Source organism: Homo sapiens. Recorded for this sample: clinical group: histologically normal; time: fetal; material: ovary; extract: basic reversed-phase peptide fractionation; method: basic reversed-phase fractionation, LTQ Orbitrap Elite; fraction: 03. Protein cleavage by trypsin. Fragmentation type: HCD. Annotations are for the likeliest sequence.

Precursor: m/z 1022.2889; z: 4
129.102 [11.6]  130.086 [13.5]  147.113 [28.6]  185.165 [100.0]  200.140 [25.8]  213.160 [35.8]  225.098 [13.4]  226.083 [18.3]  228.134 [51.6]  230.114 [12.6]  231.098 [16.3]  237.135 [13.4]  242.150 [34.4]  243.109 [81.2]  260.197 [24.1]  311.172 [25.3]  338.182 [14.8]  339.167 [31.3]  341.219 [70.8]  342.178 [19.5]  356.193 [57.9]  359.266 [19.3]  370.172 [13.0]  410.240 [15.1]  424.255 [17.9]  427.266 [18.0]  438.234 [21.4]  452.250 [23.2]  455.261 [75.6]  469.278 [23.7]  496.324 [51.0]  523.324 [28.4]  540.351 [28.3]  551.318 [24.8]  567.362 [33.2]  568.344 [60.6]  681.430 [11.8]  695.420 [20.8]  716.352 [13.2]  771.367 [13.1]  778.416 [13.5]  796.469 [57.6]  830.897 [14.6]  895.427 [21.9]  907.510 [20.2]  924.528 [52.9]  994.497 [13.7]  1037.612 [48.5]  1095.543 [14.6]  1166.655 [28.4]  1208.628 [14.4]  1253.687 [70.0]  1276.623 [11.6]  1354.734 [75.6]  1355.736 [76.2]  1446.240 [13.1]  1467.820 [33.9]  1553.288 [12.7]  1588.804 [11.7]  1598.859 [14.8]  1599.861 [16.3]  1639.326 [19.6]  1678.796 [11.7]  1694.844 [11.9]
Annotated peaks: y1+ +K = 147.113, y2+ +I = 260.197, y3+ +V = 359.266, y4+ +H = 496.324, y5+ +A = 567.362, y6+ +Q = 695.420, y7+ +T = 796.469, y8+ +Q = 924.528, y9+ +L = 1037.612, y10+ +E = 1166.655, y11+ +S = 1253.687, y12+ +T = 1354.734, y12+++ = 452.250, y13+ +L = 1467.820, y14+ +M = 1598.859, b2+ +LV = 213.160, b3+ +Q = 341.219, b4+ +N = 455.261, b5+ +I = 568.344, b6+ +I = 681.430, y1-H2O+ = 129.102, y1-NH3+ = 130.086, b4-NH3+ = 438.234, b5-NH3+ = 551.318, a2+ = 185.165, a4+ = 427.266, a5+ = 540.351, internal VQ-CO = 200.140, internal VQ = 228.134, internal QT = 230.114, internal TE = 231.098, internal HV = 237.135, internal IQ = 242.150, internal QN = 243.109, internal VQN = 342.178, internal QNI = 356.193, internal QNII = 469.278, y12+ M+1 = 1355.736, y14+ M+1 = 1599.861
Proposed peptide: LVQNIIQTAVDQFVRTEETATEMLTSELQTQAHVIK isolated at M+1 (prob. 85%); or LVQNIIQTAVDQ(deam)FVRTEETATEMLTSELQTQAHVIK (prob. 5%)
The extra dalton could be deamidation or an isotope peak.
Theoretical neutral mass: 4084.1151 Da; Cleavages seen: 19 of 35; Source protein: A-kinase anchor protein 12 (AKAP12, Q02952); Observed mass: 4085.126 Da (M+1 peak)